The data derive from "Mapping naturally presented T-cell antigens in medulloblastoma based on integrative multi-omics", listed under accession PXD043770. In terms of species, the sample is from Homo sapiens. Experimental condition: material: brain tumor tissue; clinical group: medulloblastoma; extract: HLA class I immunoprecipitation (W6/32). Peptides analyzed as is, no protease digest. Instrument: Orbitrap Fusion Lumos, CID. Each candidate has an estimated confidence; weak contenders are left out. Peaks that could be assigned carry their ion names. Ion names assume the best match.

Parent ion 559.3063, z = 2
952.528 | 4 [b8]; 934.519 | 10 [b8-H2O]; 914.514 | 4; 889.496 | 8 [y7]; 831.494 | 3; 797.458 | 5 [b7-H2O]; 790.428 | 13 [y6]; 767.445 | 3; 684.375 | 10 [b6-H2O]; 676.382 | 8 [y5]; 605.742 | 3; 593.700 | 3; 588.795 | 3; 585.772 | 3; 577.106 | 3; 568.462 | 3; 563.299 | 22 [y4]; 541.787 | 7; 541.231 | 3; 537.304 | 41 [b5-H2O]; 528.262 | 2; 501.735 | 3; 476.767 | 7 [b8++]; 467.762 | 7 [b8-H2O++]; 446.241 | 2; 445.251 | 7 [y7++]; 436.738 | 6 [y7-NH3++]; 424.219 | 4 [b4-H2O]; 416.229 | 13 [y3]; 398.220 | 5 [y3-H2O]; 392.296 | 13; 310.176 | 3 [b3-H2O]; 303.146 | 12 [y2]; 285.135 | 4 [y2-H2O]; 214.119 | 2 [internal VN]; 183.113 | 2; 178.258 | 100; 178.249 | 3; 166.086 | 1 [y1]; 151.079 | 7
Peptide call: EVVNLFLHF (very strong)
Error: +1.1 ppm; Explained intensity: 53%; Organism: Homo sapiens; Observed mass: 1116.598 Da; Residues whose order the peaks leave open: E1-V2